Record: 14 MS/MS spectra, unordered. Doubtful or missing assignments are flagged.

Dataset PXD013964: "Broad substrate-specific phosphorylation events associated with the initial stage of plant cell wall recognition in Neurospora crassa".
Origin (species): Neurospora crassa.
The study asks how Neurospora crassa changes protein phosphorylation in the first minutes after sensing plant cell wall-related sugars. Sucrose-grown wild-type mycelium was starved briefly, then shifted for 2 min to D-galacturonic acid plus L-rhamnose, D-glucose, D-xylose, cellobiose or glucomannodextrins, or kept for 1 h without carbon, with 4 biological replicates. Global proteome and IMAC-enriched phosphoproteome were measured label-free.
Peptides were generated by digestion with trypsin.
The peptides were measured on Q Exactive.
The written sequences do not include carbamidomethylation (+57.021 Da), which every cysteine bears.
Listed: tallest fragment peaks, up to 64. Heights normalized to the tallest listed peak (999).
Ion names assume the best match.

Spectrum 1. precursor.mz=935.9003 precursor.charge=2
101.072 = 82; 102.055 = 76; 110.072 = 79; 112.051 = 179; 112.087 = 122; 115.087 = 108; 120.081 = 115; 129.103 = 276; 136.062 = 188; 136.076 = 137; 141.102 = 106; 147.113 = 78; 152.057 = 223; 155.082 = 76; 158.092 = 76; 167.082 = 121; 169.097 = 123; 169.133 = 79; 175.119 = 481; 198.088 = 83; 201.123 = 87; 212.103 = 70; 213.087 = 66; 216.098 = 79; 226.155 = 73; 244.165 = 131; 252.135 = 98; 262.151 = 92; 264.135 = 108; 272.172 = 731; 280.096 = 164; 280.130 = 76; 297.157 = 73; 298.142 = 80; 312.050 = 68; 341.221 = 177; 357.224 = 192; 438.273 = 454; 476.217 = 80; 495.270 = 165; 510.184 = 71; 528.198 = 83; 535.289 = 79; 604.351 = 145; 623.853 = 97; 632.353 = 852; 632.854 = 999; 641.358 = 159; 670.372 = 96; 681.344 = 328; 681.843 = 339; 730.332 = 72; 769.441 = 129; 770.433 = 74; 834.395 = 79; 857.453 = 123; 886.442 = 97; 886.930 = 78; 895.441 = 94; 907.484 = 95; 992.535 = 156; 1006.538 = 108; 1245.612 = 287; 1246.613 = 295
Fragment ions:
- a1, 101.072
- immonium E, 102.055
- immonium F, 120.081
- y1-H2O, 129.103
- immonium Y, 136.076
- y1, 147.113
- b2-H2O, 198.088
- b2, 216.098
- y2-H2O, 226.155
- y2, 244.165
- b3-H2O, 297.157
- b3-NH3, 298.142
- y3, 341.221
- y4, 438.273
- b5-NH3, 528.198
- y6-H3PO4, 604.351
Assignment: QSVDDFEGYGAPS[Phospho]PPPK
Estimated probability: 90%
Elemental formula: C80H116N19O31P
Calculated mass: 1869.7822 Da
Organism: Neurospora crassa
Observed mass: 1869.786 Da

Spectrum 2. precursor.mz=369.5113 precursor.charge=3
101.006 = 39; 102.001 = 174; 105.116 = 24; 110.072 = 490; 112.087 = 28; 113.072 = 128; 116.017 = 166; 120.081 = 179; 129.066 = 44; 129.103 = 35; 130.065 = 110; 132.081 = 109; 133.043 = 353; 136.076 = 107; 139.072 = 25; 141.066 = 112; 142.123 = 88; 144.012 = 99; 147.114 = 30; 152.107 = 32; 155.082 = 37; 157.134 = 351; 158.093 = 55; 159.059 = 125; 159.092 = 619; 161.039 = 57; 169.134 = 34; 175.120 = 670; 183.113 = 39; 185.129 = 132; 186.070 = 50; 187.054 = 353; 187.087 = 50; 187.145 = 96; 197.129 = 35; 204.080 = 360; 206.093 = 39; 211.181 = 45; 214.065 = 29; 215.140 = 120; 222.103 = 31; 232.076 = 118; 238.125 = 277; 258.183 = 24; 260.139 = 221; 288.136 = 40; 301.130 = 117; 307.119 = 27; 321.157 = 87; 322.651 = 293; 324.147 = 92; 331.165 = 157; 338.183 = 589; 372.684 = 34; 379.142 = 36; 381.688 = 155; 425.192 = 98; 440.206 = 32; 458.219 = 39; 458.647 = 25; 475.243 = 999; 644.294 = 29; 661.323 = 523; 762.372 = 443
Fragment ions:
- immonium H, 110.072
- immonium R-NH3, 112.087
- a1, 133.043
- immonium Y, 136.076
- int(AL-CO), 157.134
- y1-NH3, 158.093
- immonium W, 159.092
- y1, 175.120
- int(AL), 185.129
- int(LT-CO), 187.145
- int(LT-H2O), 197.129
- a2, 204.080
- b2-H2O, 214.065
- int(LT), 215.140
- b2, 232.076
- y3 2+, 238.125
- int(TW-CO), 260.139
- int(TW), 288.136
- int(HY), 301.130
- y2-NH3, 321.157
- y4-NH3 2+, 322.651
- int(WH), 324.147
- y4 2+, 331.165
- y2, 338.183
- y5-H2O 2+, 372.684
- y5 2+, 381.688
- int(TWH), 425.192
- y3-NH3, 458.219
- y3, 475.243
- y4-NH3, 644.294
- y4, 661.323
- y5, 762.372
Assignment: CALTWHYR
Estimated probability: 99%
Elemental formula: C50H71N15O12S
Calculated mass: 1105.5127 Da
Organism: Neurospora crassa
Observed mass: 1105.512 Da

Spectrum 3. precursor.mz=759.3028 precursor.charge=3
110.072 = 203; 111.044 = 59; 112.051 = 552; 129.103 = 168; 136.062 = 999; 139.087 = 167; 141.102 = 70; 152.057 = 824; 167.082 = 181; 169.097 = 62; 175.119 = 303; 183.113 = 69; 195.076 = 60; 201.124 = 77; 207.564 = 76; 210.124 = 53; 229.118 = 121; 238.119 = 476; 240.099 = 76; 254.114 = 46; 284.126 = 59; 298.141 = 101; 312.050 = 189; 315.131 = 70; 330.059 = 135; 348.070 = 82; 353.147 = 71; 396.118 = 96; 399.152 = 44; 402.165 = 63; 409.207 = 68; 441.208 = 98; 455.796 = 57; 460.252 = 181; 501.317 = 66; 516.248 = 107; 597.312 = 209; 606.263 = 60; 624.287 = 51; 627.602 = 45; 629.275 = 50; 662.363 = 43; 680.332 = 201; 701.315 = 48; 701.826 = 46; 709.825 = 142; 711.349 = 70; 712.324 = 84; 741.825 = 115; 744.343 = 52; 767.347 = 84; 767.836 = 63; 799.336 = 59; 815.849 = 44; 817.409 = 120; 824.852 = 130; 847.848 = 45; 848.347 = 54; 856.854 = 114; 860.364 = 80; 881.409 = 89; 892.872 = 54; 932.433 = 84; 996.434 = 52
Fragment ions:
- immonium H, 110.072
- y1, 175.119
- a2, 201.124
- b2, 229.118
- int(PAD), 284.126
- b3-H3PO4, 298.141
- b3, 396.118
- int(PADD), 399.152
- y7-CH4SO 2+, 409.207
- y7 2+, 441.208
- y4, 460.252
- y5, 597.312
- y17 3+, 627.602
- y13-CH4SO 2+, 709.825
- y13 2+, 741.825
- y6, 744.343
- y14 2+, 799.336
- y7-CH4SO, 817.409
- y15-CH4SO 2+, 824.852
- y15-H2O 2+, 847.848
- y15-NH3 2+, 848.347
- y15 2+, 856.854
- y7, 881.409
- y8-CH4SO, 932.433
- y8, 996.434
Assignment: LDS[Phospho]PADDGNSEVDHM[Oxidation]HGVER
Estimated probability: 99%
Elemental formula: C87H135N28O40PS
Calculated mass: 2274.8849 Da
Organism: Neurospora crassa
Observed mass: 2274.887 Da

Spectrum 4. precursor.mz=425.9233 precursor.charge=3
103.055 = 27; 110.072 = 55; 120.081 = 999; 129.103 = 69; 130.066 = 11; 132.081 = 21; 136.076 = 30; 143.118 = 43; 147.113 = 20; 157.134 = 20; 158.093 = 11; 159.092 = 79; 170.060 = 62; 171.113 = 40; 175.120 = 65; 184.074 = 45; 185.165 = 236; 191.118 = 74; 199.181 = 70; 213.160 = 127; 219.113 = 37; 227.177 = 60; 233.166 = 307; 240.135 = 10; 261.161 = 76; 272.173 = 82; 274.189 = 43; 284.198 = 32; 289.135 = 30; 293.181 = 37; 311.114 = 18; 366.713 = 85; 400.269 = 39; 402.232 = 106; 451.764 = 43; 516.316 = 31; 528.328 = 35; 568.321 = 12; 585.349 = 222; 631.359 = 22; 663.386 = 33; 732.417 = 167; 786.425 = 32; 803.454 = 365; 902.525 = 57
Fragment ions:
- immonium F, 120.081
- int(VA-CO), 143.118
- y1-NH3, 158.093
- int(VA), 171.113
- y1, 175.120
- int(LV-CO), 185.165
- int(AF-CO), 191.118
- int(LL-CO), 199.181
- int(LV), 213.160
- int(AF), 219.113
- int(LL), 227.177
- a2, 233.166
- b2, 261.161
- y2, 272.173
- int(LVA), 284.198
- y5 2+, 293.181
- y6 2+, 366.713
- y3, 400.269
- y7 2+, 402.232
- y8 2+, 451.764
- y4, 528.328
- y5-NH3, 568.321
- y5, 585.349
- y6, 732.417
- y7-NH3, 786.425
- y7, 803.454
- y8, 902.525
Assignment: FLLVAFGQKPR
Estimated probability: 99%
Elemental formula: C62H98N16O13
Calculated mass: 1274.7499 Da
Organism: Neurospora crassa
Observed mass: 1274.748 Da

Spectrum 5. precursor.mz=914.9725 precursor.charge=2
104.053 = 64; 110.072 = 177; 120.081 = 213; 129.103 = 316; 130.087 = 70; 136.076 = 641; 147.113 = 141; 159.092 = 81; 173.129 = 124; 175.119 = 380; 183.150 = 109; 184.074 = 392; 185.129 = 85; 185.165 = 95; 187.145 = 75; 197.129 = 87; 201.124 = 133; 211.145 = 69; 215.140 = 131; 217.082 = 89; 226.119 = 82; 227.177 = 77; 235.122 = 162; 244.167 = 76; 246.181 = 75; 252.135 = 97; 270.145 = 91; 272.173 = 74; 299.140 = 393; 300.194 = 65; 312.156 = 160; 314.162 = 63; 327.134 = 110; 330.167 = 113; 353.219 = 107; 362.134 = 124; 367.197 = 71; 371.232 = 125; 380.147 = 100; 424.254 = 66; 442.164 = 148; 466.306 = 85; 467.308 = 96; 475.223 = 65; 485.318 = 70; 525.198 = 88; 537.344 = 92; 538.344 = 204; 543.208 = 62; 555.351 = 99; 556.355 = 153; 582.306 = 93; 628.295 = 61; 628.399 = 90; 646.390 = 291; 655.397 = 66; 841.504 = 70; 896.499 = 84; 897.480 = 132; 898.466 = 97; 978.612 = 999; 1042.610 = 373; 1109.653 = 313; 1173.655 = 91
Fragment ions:
- immonium M, 104.053
- immonium Y, 136.076
- y1, 175.119
- a2, 299.140
- int(DTL-H2O), 312.156
- b2, 327.134
- int(DTL), 330.167
- int(YDT-H2O), 362.134
- int(YDT), 380.147
- b3, 442.164
- b4-H2O, 525.198
- b4, 543.208
- y9-CH4SO, 978.612
- y9, 1042.610
- y10-CH4SO, 1109.653
- y10, 1173.655
Assignment: YYDTLMPLLM[Oxidation]GVLQR
Estimated probability: 90%
Elemental formula: C83H133N19O23S2
Calculated mass: 1827.9263 Da
Organism: Neurospora crassa
Observed mass: 1827.930 Da

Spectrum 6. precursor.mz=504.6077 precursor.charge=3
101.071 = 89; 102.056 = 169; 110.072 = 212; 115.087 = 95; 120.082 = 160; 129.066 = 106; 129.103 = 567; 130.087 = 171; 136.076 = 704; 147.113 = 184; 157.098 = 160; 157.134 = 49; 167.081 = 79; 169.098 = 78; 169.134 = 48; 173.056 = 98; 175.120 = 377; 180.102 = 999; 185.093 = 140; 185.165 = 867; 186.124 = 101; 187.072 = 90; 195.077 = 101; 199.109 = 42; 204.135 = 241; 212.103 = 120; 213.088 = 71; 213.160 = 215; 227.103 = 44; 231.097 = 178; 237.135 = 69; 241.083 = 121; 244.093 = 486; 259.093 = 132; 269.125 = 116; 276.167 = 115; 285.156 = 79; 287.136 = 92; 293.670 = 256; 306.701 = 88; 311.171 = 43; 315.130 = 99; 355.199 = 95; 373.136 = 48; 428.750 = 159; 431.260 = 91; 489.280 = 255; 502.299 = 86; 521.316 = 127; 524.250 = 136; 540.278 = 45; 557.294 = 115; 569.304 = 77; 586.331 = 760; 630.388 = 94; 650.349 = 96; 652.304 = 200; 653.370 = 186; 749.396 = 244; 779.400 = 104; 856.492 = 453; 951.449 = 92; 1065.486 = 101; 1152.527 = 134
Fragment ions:
- immonium E, 102.056
- y1-H2O, 129.103
- y1-NH3, 130.087
- y1, 147.113
- a2, 185.165
- y2-H2O, 186.124
- y2, 204.135
- b2, 213.160
- int(ADG), 244.093
- int(NIG), 285.156
- int(ADGA), 315.130
- int(PEK), 355.199
- int(DGAE), 373.136
- y8 2+, 428.750
- y4, 431.260
- y5, 502.299
- int(PEKAN), 540.278
- y11 2+, 557.294
- y6, 630.388
- y8, 856.492
Assignment: VIADGAEPEKANIGK
Estimated probability: 99%
Elemental formula: C65H110N18O23
Calculated mass: 1510.7991 Da
Organism: Neurospora crassa
Observed mass: 1510.801 Da

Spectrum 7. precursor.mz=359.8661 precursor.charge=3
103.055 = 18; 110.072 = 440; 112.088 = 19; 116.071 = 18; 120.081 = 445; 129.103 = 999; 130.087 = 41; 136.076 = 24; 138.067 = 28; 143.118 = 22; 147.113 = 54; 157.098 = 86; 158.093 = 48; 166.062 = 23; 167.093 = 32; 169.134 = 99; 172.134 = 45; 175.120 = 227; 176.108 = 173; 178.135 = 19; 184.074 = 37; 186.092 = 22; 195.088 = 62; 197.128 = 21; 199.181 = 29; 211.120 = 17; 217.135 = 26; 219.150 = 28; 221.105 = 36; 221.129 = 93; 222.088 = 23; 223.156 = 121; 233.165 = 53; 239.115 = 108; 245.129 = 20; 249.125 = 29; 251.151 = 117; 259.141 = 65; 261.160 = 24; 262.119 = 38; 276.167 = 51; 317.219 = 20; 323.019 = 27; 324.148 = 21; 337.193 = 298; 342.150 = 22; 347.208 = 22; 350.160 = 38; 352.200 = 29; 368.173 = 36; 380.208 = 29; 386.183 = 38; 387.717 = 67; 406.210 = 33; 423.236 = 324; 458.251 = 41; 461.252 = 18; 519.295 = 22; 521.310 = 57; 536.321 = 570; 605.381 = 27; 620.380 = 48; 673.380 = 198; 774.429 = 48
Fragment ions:
- immonium H, 110.072
- immonium R-NH3, 112.088
- immonium F, 120.081
- a2, 129.103
- b2, 157.098
- y1-NH3, 158.093
- y1, 175.120
- int(TH-CO), 211.120
- int(TH-H2O), 221.105
- int(FT-CO), 221.129
- int(HL-CO), 223.156
- int(LF-CO), 233.165
- int(TH), 239.115
- int(FT), 249.125
- int(HL), 251.151
- y2-NH3, 259.141
- int(LF), 261.160
- y2, 276.167
- y5 2+, 337.193
- int(THL), 352.200
- int(FTH-H2O), 368.173
- int(FTH), 386.183
- y6 2+, 387.717
- y3-NH3, 406.210
- y3, 423.236
- y7 2+, 461.252
- y4-NH3, 519.295
- y4, 536.321
- y5, 673.380
- y6, 774.429
Assignment: GVFTHLFTR
Estimated probability: 99%
Elemental formula: C51H76N14O12
Calculated mass: 1076.5767 Da
Organism: Neurospora crassa
Observed mass: 1076.576 Da

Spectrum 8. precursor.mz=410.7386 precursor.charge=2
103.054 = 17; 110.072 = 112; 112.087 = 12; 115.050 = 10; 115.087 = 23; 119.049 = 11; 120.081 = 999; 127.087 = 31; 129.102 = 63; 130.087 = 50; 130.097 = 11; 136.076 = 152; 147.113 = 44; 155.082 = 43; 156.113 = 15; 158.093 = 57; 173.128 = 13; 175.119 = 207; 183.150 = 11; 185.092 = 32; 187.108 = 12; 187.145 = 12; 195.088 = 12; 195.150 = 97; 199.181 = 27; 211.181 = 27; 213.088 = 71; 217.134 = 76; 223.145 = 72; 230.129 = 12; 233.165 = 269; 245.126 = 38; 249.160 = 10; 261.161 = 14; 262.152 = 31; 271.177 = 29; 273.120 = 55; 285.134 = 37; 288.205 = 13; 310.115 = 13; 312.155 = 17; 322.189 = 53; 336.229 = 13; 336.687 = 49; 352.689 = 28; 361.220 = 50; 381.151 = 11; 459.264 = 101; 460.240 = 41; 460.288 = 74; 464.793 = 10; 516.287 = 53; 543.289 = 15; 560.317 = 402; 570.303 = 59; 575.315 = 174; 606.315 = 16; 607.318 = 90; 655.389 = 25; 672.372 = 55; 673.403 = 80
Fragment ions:
- immonium R-NH3, 112.087
- immonium F, 120.081
- y1-NH3, 158.093
- y1, 175.119
- a2, 233.165
- b2, 261.161
- y2-NH3, 271.177
- int(TGN), 273.120
- y2, 288.205
- y4, 459.264
- y5-NH3, 543.289
- y5, 560.317
- y6-H2O, 655.389
- y6, 673.403
Assignment: FLTGNIR
Estimated probability: 99%
Elemental formula: C37H61N11O10
Calculated mass: 819.4603 Da
Organism: Neurospora crassa
Observed mass: 819.463 Da

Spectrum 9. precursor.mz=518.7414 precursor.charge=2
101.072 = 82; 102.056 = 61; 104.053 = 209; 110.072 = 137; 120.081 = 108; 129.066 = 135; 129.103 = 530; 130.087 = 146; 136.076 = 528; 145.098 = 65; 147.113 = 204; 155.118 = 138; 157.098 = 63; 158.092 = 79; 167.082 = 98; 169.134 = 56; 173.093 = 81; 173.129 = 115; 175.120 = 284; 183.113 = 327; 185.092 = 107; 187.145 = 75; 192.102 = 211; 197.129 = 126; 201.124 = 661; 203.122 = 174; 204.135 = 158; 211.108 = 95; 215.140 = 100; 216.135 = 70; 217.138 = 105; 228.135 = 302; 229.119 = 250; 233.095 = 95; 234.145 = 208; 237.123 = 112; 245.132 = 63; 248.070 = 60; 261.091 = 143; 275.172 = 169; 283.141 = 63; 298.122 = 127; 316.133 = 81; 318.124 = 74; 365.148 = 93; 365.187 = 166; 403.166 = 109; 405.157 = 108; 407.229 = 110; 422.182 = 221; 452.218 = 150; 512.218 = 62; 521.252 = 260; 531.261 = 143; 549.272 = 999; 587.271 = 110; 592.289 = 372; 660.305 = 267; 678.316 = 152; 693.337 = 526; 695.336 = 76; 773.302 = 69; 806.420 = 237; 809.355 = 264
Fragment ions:
- a2, 101.072
- immonium E, 102.056
- immonium M, 104.053
- b2, 129.066
- y1-H2O, 129.103
- y1-NH3, 130.087
- y1, 147.113
- y2-H2O, 216.135
- b3, 228.135
- y2, 234.145
- int(PSM-H2O), 298.122
- int(PSM), 316.133
- y3, 365.187
- int(PSMS), 403.166
- y4, 452.218
- y5-H2O, 531.261
- y5, 549.272
- y6-H2O, 660.305
- y6, 678.316
- y7, 809.355
Assignment: AGVMEPSMSK
Estimated probability: 99%
Elemental formula: C42H73N11O15S2
Calculated mass: 1035.4729 Da
Organism: Neurospora crassa
Observed mass: 1035.468 Da

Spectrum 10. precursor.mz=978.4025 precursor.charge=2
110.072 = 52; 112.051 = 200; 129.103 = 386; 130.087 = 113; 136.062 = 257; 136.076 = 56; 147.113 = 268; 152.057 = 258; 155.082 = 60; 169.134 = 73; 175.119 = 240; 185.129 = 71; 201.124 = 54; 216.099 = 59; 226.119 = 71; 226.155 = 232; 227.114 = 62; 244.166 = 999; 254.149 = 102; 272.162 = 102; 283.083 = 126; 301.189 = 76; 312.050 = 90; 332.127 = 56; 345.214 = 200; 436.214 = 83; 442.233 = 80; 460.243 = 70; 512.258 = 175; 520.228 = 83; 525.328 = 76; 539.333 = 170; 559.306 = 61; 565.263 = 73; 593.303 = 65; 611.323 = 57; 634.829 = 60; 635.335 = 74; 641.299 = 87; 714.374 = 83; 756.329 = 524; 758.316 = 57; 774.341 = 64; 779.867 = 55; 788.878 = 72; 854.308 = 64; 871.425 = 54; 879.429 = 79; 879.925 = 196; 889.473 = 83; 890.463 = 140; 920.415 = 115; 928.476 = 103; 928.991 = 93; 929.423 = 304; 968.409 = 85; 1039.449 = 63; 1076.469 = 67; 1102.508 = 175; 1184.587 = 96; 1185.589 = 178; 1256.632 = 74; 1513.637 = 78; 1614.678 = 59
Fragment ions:
- y1-H2O, 129.103
- y1-NH3, 130.087
- y1, 147.113
- y2-H2O, 226.155
- y2, 244.166
- int(AME), 332.127
- y3, 345.214
- y4-H2O, 442.233
- y4, 460.243
- b5-H3PO4, 512.258
- b10-H3PO4 2+, 520.228
- y5, 559.306
- b6-H3PO4, 641.299
- b7-H3PO4, 756.329
- b7, 854.308
- precursor-H3PO4 2+, 929.423
- b9-H3PO4, 968.409
- b10-H3PO4, 1039.449
- y10, 1102.508
- b14-H3PO4, 1513.637
- b15-H3PO4, 1614.678
Assignment: S[Phospho]RNATEDPDAMEVDTPK
Estimated probability: 55%
Also possible: SRNAT[Phospho]EDPDAMEVDTPK (prob. 45%)
The doubt is over which residue is modified.
Organism: Neurospora crassa
Observed mass: 1954.790 Da

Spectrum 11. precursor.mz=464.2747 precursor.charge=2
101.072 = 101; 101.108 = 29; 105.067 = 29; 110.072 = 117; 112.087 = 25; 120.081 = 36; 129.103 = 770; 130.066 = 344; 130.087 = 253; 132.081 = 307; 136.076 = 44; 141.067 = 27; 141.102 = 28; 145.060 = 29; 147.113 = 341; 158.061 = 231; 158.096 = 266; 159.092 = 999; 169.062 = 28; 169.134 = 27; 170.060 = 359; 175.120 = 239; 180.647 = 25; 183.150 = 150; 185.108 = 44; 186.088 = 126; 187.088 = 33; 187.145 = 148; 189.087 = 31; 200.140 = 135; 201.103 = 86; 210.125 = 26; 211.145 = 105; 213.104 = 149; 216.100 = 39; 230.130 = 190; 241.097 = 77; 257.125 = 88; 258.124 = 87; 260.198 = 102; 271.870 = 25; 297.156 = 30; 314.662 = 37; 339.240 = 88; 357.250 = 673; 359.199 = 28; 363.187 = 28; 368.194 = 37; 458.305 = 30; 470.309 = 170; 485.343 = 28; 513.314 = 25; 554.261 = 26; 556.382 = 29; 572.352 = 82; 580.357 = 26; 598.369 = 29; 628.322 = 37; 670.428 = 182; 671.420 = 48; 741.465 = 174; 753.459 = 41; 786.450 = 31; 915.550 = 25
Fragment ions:
- immonium K, 101.108
- y1-H2O, 129.103
- y1-NH3, 130.087
- y1, 147.113
- immonium W, 159.092
- a2, 230.130
- int(ANA), 257.125
- b2, 258.124
- y2, 260.198
- y3-H2O, 339.240
- y3, 357.250
- y4, 485.343
- y5, 556.382
- y6, 670.428
- y7, 741.465
Assignment: WANAKPLK
Estimated probability: 99%
Elemental formula: C44H70N12O10
Calculated mass: 926.5338 Da
Organism: Neurospora crassa
Observed mass: 926.535 Da

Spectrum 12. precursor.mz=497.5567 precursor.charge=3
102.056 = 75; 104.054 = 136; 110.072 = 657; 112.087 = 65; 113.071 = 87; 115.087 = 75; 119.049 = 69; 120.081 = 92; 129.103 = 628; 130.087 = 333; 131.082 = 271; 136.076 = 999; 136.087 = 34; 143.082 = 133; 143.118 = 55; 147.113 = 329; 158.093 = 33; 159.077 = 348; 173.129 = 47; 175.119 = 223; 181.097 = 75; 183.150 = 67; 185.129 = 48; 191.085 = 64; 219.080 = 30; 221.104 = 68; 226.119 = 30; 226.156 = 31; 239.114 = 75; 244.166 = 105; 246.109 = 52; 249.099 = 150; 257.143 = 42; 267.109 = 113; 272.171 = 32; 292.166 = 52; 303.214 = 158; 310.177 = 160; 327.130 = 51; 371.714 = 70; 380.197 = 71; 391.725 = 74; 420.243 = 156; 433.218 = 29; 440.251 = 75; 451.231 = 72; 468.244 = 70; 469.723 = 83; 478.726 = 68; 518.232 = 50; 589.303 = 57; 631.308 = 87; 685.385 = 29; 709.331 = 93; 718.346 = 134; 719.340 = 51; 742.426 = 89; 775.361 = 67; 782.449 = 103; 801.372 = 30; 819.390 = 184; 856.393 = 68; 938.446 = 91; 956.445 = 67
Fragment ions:
- immonium M, 104.054
- immonium H, 110.072
- y1-H2O, 129.103
- y1-NH3, 130.087
- a2, 131.082
- immonium Y, 136.076
- y1, 147.113
- b2, 159.077
- int(SM-CO), 191.085
- int(SM), 219.080
- int(TH-H2O), 221.104
- int(TH), 239.114
- b3, 246.109
- y2-H2O, 292.166
- y2, 310.177
- y4, 468.244
- y8-H2O 2+, 469.723
- y8 2+, 478.726
- y5, 631.308
- y6, 718.346
- y7-H2O, 801.372
- y7, 819.390
- y8-H2O, 938.446
- y8, 956.445
Assignment: TGSMGTHTSYGTYK
Estimated probability: 99%
Elemental formula: C63H95N17O23S
Calculated mass: 1489.6507 Da
Organism: Neurospora crassa
Observed mass: 1489.648 Da

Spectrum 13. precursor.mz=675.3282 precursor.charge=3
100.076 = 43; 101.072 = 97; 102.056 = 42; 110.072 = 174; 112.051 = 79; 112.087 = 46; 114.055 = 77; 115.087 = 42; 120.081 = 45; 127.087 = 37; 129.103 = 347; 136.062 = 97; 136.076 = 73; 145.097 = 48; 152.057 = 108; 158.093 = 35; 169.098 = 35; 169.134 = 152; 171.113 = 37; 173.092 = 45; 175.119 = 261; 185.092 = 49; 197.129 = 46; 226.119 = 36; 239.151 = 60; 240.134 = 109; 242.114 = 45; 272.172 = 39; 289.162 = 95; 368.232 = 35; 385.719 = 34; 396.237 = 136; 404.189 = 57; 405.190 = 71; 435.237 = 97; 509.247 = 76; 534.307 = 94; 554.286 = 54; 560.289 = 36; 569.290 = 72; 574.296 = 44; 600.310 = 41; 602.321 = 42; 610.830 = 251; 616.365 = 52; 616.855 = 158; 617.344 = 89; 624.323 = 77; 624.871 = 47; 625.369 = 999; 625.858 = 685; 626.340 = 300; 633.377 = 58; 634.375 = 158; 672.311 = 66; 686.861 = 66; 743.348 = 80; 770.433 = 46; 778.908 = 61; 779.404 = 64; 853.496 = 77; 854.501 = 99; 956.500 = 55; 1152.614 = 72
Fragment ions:
- immonium Q, 101.072
- immonium E, 102.056
- immonium H, 110.072
- immonium R-NH3, 112.087
- b1, 114.055
- immonium Y, 136.076
- y1-NH3, 158.093
- y1, 175.119
- b2, 242.114
- y6 2+, 385.719
- y3, 435.237
- y4, 534.307
- b5, 554.286
- y5, 633.377
- y12-H3PO4 2+, 686.861
- y6, 770.433
- y14-H3PO4 2+, 778.908
- y14-H3PO4 2+ M+1, 779.404
- y8, 956.500
- y10, 1152.614
Assignment: [Acetyl]-AQKPSHT[Phospho]PVGEHVVPYR
Estimated probability: 99%
Elemental formula: C87H135N26O28P
Calculated mass: 2022.9677 Da
Organism: Neurospora crassa
Observed mass: 2022.963 Da

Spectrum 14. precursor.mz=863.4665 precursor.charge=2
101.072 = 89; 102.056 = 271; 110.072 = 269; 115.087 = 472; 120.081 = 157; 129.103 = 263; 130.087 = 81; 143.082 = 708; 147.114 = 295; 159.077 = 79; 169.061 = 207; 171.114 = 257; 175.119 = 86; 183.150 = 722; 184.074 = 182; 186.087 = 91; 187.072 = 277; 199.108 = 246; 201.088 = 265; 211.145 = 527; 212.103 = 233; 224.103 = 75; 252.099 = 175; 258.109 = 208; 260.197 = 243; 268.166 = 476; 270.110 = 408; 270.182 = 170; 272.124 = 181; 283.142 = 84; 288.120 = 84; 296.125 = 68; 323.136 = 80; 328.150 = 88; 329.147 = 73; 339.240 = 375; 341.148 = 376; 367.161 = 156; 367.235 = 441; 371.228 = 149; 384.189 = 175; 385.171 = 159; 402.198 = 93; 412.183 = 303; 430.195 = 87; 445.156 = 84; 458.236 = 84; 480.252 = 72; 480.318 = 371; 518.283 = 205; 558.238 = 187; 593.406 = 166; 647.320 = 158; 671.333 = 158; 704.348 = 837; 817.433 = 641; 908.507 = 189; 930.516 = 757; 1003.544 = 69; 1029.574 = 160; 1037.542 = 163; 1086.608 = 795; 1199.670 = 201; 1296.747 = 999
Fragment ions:
- immonium E, 102.056
- a2, 115.087
- y1-H2O, 129.103
- y1-NH3, 130.087
- b2, 143.082
- y1, 147.114
- int(GT), 159.077
- int(EG-H2O), 169.061
- int(LG), 171.114
- int(PL-CO), 183.150
- int(EG), 187.072
- int(TP), 199.108
- int(AE), 201.088
- int(PL), 211.145
- int(AEG), 258.109
- y2, 260.197
- int(PLG), 268.166
- int(EGT-H2O), 270.110
- int(LGV), 270.182
- b3, 272.124
- int(EGT), 288.120
- b4, 329.147
- int(PLGV), 367.235
- y3-H2O, 371.228
- int(EGTP), 385.171
- a5, 402.198
- b5-H2O, 412.183
- b5, 430.195
- int(GEEE), 445.156
- int(PLGVI), 480.318
- y4, 518.283
- int(PLGVIL), 593.406
- y5, 647.320
- y6, 704.348
- y7, 817.433
- y8, 930.516
- y9, 1029.574
- y10, 1086.608
- y12, 1296.747
Assignment: AAEGTPLGVILGEEELK
Estimated probability: 99%
Elemental formula: C76H128N18O27
Calculated mass: 1724.9196 Da
Organism: Neurospora crassa
Observed mass: 1724.918 Da